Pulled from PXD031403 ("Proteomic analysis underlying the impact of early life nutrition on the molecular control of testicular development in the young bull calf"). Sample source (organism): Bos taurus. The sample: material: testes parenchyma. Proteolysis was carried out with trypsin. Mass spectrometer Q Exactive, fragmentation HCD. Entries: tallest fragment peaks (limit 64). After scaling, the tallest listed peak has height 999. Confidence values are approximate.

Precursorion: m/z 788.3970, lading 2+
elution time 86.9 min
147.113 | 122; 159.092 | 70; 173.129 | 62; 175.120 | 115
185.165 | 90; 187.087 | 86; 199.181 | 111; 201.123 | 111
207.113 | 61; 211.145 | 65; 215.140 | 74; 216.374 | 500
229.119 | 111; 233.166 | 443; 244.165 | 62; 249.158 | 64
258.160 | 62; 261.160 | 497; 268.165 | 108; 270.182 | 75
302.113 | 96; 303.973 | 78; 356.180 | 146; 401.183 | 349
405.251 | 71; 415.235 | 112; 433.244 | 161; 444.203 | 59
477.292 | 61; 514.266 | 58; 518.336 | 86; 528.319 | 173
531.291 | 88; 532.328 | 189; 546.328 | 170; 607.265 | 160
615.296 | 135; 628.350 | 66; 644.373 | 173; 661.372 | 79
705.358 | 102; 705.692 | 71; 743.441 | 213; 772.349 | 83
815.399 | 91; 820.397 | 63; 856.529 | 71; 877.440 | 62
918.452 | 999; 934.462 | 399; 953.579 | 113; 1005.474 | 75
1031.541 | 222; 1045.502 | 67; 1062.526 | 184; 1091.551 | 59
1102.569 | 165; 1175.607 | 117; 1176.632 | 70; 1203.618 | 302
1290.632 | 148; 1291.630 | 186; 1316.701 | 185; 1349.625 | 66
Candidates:
* VWDLQGSEEPLFR - 99%
Formula: C72H106N18O22
Calculated monoisotopic mass: 1574.7729 Da
Mass error: +4.1 ppm
Intensity explained: 22%
Bond coverage: 8 of 12
From protein: WD repeat-containing protein 74 (WDR74, Q58D06)
Protein positions: 157-169
Ion assignments: 159.09 is immonium W, 175.12 is y1, 258.16 is a2, 401.18 is b3, 514.27 is b4, 532.33 is y4, 661.37 is y5, 877.44 is y7, 934.46 is y8, 1045.50 is y9-NH3, 1062.53 is y9, 1175.61 is y10, 1290.63 is y11, 1291.63 is y11 isotope